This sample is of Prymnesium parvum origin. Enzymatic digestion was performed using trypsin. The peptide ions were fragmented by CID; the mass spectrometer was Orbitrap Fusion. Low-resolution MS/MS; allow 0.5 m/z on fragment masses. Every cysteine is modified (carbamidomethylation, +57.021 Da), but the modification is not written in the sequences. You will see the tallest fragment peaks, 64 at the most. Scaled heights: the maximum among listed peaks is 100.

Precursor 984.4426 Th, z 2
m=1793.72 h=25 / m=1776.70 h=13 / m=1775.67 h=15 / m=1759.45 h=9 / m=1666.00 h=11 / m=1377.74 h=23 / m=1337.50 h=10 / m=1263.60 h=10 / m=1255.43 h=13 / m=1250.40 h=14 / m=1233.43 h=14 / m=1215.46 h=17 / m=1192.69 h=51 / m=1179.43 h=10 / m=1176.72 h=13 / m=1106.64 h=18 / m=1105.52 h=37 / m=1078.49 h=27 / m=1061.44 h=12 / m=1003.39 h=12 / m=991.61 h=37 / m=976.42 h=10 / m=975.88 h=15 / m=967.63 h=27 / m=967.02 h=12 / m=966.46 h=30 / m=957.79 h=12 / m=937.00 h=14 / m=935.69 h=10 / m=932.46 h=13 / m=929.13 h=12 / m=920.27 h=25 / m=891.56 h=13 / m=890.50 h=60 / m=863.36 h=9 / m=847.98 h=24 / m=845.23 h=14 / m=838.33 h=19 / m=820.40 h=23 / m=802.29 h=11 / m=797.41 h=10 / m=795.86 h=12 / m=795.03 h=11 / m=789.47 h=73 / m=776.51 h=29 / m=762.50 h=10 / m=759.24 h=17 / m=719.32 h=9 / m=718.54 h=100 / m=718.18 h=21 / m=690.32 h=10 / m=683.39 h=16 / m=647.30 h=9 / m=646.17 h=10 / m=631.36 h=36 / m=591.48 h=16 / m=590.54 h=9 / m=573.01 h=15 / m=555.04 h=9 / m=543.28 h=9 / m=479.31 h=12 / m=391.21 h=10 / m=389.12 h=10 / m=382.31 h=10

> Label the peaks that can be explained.
631.36 → y5
718.54 → y6
759.24 → b8-17
776.51 → b8
789.47 → y7
847.98 → y16^2
863.36 → b9
890.50 → y8
891.56 → y8 isotope
991.61 → y9
1061.44 → b11-17
1078.49 → b11
1105.52 → y10
1106.64 → y10 isotope
1179.43 → b12
1192.69 → y11
1263.60 → y12
1337.50 → b14
1377.74 → y13
1793.72 → b18

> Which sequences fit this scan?
ADSSTENASNTTASSQLQR (0.99)

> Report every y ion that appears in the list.
y5, y6, y7, y8, y9, y10, y11, y12, y13 and y16.